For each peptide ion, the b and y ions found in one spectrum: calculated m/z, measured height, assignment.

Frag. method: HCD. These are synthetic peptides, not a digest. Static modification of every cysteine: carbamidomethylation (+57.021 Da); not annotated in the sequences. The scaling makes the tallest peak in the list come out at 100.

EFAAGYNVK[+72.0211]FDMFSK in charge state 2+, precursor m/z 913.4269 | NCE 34
1) 147.1128:70 (y1)
2) 234.1448:40 (y2)
3) 277.1183:61 (b2)
4) 348.1554:43 (b3)
5) 381.2133:62 (y3)
6) 512.2537:59 (y4)
7) 627.2807:42 (y5)
8) 774.3491:84 (y6)
9) 974.4652:100 (y7)
10) 1073.5336:35 (y8)
11) 1187.5765:47 (y9)
12) 1407.6613:28 (y11)
13) 1478.6985:30 (y12)

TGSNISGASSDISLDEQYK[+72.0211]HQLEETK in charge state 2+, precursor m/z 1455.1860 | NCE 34
1) 248.1605:61 (y2)
2) 360.1514:68 (b4)
3) 506.2457:44 (y4)
4) 747.3883:67 (y6)
5) 884.4472:100 (y7)
6) 1084.5634:56 (y8)

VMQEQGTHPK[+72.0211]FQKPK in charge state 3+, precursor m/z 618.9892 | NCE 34
1) 147.1128:21 (y1)
2) 231.1162:19 (b2)
3) 244.1656:100 (y2)
4) 359.1747:4 (b3)
5) 372.2605:10 (y3)
6) 472.7818:18 (y7++)
7) 500.3191:4 (y4)
8) 541.3113:8 (y8++)
9) 620.3458:20 (y10++)
10) 647.3875:5 (y5)
11) 684.3751:12 (y11++)
12) 748.8964:25 (y12++)
13) 812.9257:24 (y13++)
14) 847.5036:3 (y6)
15) 878.4460:15 (y14++)
16) 944.5564:53 (y7)
17) 1081.6152:7 (y8)
18) 1182.6630:2 (y9)
19) 1239.6844:6 (y10)

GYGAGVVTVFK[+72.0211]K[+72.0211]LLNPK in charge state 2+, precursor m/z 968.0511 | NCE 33
1) 147.1128:47 (y1)
2) 221.0921:40 (b2)
3) 244.1656:100 (y2)
4) 278.1135:72 (b3)
5) 349.1506:16 (b4)
6) 358.2085:85 (y3)
7) 406.1721:26 (b5)
8) 471.2926:38 (y4)
9) 505.2405:22 (b6)
10) 576.3084:14 (b11++)
11) 584.3766:33 (y5)
12) 604.3090:8 (b7)
13) 705.3566:4 (b8)
14) 784.4927:34 (y6)
15) 829.4980:10 (y14++)
16) 984.6088:31 (y7)
17) 1131.6772:52 (y8)
18) 1230.7456:26 (y9)
19) 1331.7933:64 (y10)
20) 1430.8617:46 (y11)
21) 1586.9517:7 (y13)

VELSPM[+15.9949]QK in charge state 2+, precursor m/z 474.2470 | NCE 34
1) 147.1128:10 (y1)
2) 229.1183:93 (b2)
3) 260.1334:7 (y4++)
4) 275.1714:15 (y2)
5) 303.6494:4 (y5++)
6) 342.2024:4 (b3)
7) 422.2068:12 (y3)
8) 429.2344:3 (b4)
9) 519.2595:100 (y4)
10) 606.2916:45 (y5)
11) 719.3756:48 (y6)
12) 848.4182:19 (y7)

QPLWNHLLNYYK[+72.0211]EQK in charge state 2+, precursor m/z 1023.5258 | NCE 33
1) 147.1128:60 (y1)
2) 226.1186:33 (b2)
3) 275.1714:84 (y2)
4) 339.2027:43 (b3)
5) 404.2140:43 (y3)
6) 604.3301:97 (y4)
7) 767.3934:72 (y5)
8) 930.4567:39 (y6)
9) 1044.4996:73 (y7)
10) 1157.5837:100 (y8)
11) 1270.6677:57 (y9)
12) 1407.7267:81 (y10)
13) 1442.7216:40 (b11)
14) 1521.7697:35 (y11)

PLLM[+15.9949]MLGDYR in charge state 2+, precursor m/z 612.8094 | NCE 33
1) 175.1190:85 (y1)
2) 211.1441:64 (b2)
3) 324.2282:12 (b3)
4) 338.1823:100 (y2)
5) 471.2636:19 (b4)
6) 623.3148:24 (y5)
7) 754.3552:40 (y6)
8) 901.3906:28 (y7)
9) 1014.4747:30 (y8)

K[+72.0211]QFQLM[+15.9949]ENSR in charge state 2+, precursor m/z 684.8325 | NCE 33
1) 175.1190:20 (y1)
2) 262.1510:7 (y2)
3) 329.1819:75 (b2)
4) 376.1939:16 (y3)
5) 476.2504:24 (b3)
6) 505.2365:21 (y4)
7) 604.3090:7 (b4)
8) 652.2719:28 (y5)
9) 717.3930:3 (b5)
10) 765.3560:35 (y6)
11) 893.4146:33 (y7)
12) 1040.4829:100 (y8)
13) 1168.5415:15 (y9)

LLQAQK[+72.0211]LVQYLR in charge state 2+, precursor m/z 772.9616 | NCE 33
1) 175.1190:19 (y1)
2) 227.1754:20 (b2)
3) 288.2030:12 (y2)
4) 355.2340:25 (b3)
5) 426.2711:8 (b4)
6) 451.2664:27 (y3)
7) 496.3004:2 (y7++)
8) 554.3297:2 (b5)
9) 560.3297:2 (y8++)
10) 579.3250:46 (y4)
11) 659.8775:1 (y10++)
12) 678.3933:51 (y5)
13) 754.4457:6 (b6)
14) 791.4774:62 (y6)
15) 867.5298:2 (b7)
16) 966.5983:2 (b8)
17) 991.5935:63 (y7)
18) 1119.6521:62 (y8)
19) 1190.6892:100 (y9)
20) 1318.7478:39 (y10)
21) 1431.8318:2 (y11)

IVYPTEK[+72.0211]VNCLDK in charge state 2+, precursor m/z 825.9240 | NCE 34
1) 147.1128:21 (y1)
2) 213.1598:100 (b2)
3) 262.1397:20 (y2)
4) 375.2238:8 (y3)
5) 376.2231:6 (b3)
6) 719.8478:6 (y11++)
7) 1275.6249:3 (y10)
8) 1276.6241:6 (b10)
9) 1537.7567:7 (y12)

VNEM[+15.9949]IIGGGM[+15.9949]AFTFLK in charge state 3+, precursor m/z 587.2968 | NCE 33
1) 147.1128:100 (y1)
2) 214.1186:25 (b2)
3) 260.1969:54 (y2)
4) 407.2653:24 (y3)
5) 508.3130:73 (y4)
6) 655.3813:81 (y5)
7) 726.4185:89 (y6)
8) 873.4539:14 (y7)
9) 1044.5183:29 (y10)

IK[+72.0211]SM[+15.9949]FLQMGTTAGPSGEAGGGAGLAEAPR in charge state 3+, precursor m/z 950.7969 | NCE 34
1) 175.1190:100 (y1)
2) 201.1234:29 (b3++)
3) 272.1717:31 (y2)
4) 314.2074:21 (b2)
5) 543.2885:20 (y5)
6) 695.3433:18 (b5)
7) 699.3438:18 (b12++)
8) 713.3940:39 (y7)
9) 898.4741:39 (y10)
10) 955.4955:62 (y11)
11) 1026.5327:39 (y12)
12) 1212.5967:35 (y14)
13) 1396.6815:41 (y16)
14) 1453.7030:40 (y17)